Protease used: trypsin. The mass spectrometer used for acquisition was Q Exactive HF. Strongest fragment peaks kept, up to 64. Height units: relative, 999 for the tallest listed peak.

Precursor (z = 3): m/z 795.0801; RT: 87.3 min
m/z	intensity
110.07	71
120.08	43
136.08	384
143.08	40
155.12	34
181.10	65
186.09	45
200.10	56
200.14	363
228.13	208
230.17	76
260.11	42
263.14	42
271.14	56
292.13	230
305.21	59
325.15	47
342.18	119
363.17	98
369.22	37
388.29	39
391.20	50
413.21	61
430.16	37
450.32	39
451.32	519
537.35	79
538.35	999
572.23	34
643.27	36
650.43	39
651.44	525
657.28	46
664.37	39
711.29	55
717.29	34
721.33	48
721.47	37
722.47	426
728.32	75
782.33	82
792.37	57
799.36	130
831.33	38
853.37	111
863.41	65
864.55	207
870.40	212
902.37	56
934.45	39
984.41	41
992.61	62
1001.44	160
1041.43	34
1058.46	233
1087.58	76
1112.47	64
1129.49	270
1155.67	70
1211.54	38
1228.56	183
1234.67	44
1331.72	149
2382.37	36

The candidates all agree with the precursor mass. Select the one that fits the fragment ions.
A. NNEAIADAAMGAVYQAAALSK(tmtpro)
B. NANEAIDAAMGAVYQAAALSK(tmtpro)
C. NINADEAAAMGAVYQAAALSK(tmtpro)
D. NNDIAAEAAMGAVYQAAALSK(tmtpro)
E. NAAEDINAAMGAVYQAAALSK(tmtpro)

C fits best.

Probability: 0.99
Peak labels: 136.08 -> imm(Y), 143.08 -> int. AA, 186.09 -> int. NA, 200.10 -> int. QA, 200.14 -> a2, 228.13 -> b2, 260.11 -> int. AMG, 263.14 -> int. VY, 271.14 -> int. QAA, 292.13 -> int. YQ, 305.21 -> tag ion, 325.15 -> b3-NH3, 342.18 -> b3, 363.17 -> int. YQA, 391.20 -> int. VYQ, 413.21 -> b4, 430.16 -> int. NADE, 451.32 -> y1, 538.35 -> y2, 651.44 -> y3, 657.28 -> b6, 711.29 -> b7-NH3, 722.47 -> y4, 728.32 -> b7, 782.33 -> b8-NH3, 799.36 -> b8, 853.37 -> b9-NH3, 864.55 -> y6, 870.40 -> b9, 984.41 -> b10-NH3, 992.61 -> y7, 1001.44 -> b10, 1041.43 -> b11-NH3, 1058.46 -> b11, 1112.47 -> b12-NH3, 1129.49 -> b12, 1155.67 -> y8, 1211.54 -> b13-NH3, 1228.56 -> b13